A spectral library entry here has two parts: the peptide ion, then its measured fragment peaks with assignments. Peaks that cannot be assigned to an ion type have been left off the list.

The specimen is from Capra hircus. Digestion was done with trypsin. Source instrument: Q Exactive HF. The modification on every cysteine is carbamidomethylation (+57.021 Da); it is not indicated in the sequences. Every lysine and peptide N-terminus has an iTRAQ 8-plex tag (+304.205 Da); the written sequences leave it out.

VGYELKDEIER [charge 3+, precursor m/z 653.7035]
• 102.055	31 <imm E>
• 112.087	22 <imm R-NH3>
• 136.076	69 <imm Y>
• 158.093	22 <y1-NH3>
• 175.119	100 <y1>
• 304.161	19 <y2>
• 376.285	17 <a1>
• 404.278	61 <b1>
• 417.245	25 <y3>
• 461.298	44 <b2>
• 528.282	14 <y4-H2O>
• 546.288	70 <y4>
• 596.377	21 <a3>
• 603.851	12 <y7^2>
• 624.371	22 <b3>
• 661.309	26 <y5>
• 707.401	15 <b7^2>
• 749.903	13 <y9^2>
• 753.409	36 <b4>
• 778.419	20 <y10^2>
Probability correct: 99%

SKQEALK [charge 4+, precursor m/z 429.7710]
• 101.071	30 <imm Q>
• 102.055	34 <imm E>
• 282.704	7 <y2^2>
• 305.208	38 <tag ion>
• 374.231	19 <y4-NH3^2>
• 392.240	23 <b1>
• 403.767	14 <b2-H2O^2>
• 412.772	84 <b2^2>
• 451.314	100 <y1>
• 467.799	4 <b3-H2O^2>
• 476.801	64 <b3^2>
• 532.807	6 <b4-NH3^2>
• 541.322	54 <b4^2>
• 564.400	35 <y2>
• 576.841	9 <b5^2>
• 635.437	8 <y3>
• 764.480	4 <y4>
Probability correct: 99%